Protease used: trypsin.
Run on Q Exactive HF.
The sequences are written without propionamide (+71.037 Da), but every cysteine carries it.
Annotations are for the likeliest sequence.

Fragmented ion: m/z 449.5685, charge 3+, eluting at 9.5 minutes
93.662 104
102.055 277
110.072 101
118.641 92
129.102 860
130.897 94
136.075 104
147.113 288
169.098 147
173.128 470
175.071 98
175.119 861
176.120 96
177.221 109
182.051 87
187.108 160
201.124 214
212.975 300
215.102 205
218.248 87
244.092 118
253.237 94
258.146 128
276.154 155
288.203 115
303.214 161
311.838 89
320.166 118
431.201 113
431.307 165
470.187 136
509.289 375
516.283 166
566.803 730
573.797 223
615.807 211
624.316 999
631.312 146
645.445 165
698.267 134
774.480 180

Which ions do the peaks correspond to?
ion	m/z
imm E	102.055
y1	175.119
a2	187.108
b2	215.102
internal-NE	244.092
y2	303.214
y3	431.307
y8++	509.289
y9++	566.803
y10-NH3++	615.807
y10++	624.316
y5	645.445
y6	774.480

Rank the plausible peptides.
  VDDNEETIKKR (prob. 99%)

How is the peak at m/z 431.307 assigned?
At m/z 431.307: y3, corresponding to the last 3 residues (KKR), charge 1+.

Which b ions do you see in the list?
b2.

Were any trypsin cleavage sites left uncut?
Missed sites: 2, after K9 and K10.

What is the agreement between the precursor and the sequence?
The m/z should be 449.5685 in theory, so the error is -0.1 ppm.